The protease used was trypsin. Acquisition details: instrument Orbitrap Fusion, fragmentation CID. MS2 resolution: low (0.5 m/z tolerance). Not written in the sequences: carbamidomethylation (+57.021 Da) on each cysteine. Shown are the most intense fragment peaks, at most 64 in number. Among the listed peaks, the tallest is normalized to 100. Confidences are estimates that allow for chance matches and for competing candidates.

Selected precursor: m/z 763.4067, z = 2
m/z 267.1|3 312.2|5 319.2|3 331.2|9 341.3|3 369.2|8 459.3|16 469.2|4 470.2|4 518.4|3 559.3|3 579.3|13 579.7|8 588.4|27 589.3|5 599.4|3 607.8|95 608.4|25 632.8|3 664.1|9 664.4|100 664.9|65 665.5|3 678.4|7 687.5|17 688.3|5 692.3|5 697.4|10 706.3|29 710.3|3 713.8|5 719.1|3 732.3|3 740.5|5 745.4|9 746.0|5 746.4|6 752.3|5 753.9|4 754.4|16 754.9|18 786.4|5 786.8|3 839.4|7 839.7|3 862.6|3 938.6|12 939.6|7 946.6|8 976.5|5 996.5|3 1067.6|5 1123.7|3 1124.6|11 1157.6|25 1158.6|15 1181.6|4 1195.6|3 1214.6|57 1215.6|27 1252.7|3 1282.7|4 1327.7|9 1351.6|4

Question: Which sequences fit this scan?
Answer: VVIGPNCVVEQGVR
Conf.: 0.99
Close rivals: none found

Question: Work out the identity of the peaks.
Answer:
312.2 b3+
331.2 y3+
341.3 a4+
369.2 b4+
459.3 y4+
579.3 y10++
588.4 y5+
589.3 y5+ 13C
607.8 y11++
664.4 y12++
687.5 y6+
688.3 y6+ 13C
740.5 b7+
754.4 precursor-H2O++
839.4 b8+
938.6 b9+
939.6 b9+ 13C
946.6 y8+
1067.6 b10+
1157.6 y10+
1158.6 y10+ 13C
1195.6 b11+
1214.6 y11+
1215.6 y11+ 13C
1252.7 b12+
1327.7 y12+

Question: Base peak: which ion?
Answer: mz=664.4; ion=y12++; description=the last 12 residues (IGPNCVVEQGVR), charge 2+